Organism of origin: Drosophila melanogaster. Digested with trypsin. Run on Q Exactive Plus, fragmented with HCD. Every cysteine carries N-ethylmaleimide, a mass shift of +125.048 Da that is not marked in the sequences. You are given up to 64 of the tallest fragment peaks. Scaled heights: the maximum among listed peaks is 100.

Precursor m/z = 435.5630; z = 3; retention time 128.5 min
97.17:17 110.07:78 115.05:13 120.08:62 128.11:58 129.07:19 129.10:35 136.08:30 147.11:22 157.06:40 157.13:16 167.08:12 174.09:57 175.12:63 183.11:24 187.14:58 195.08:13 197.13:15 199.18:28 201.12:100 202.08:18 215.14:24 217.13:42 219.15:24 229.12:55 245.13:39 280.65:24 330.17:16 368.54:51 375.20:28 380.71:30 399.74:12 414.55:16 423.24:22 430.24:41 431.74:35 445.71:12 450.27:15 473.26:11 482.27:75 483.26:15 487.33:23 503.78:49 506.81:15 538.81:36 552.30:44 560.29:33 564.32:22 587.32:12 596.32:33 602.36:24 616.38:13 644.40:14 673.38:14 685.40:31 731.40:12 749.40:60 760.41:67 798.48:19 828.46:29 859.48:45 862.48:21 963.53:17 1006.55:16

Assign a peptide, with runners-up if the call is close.
#1 NSPFVSLHFTR, probability 0.99

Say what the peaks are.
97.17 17 ?
110.07 78 immonium H
115.05 13 ?
120.08 62 immonium F
128.11 58 ?
129.07 19 ?
129.10 35 ?
136.08 30 ?
147.11 22 ?
157.06 40 ?
157.13 16 ?
167.08 12 ?
174.09 57 a2
175.12 63 y1
183.11 24 ?
187.14 58 ?
195.08 13 ?
197.13 15 ?
199.18 28 ?
201.12 100 ?
202.08 18 b2
215.14 24 ?
217.13 42 ?
219.15 24 ?
229.12 55 ?
245.13 39 ?
280.65 24 y4(2+)
330.17 16 ?
368.54 51 y9(3+)
375.20 28 ?
380.71 30 y6(2+)
399.74 12 ?
414.55 16 ?
423.24 22 y3
430.24 41 y7(2+)
431.74 35 ?
445.71 12 ?
450.27 15 ?
473.26 11 ?
482.27 75 ?
483.26 15 ?
487.33 23 ?
503.78 49 y8(2+)
506.81 15 ?
538.81 36 ?
552.30 44 y9(2+)
560.29 33 y4
564.32 22 ?
587.32 12 ?
596.32 33 ?
602.36 24 ?
616.38 13 ?
644.40 14 ?
673.38 14 y5
685.40 31 ?
731.40 12 ?
749.40 60 ?
760.41 67 y6
798.48 19 ?
828.46 29 ?
859.48 45 y7
862.48 21 ?
963.53 17 ?
1006.55 16 y8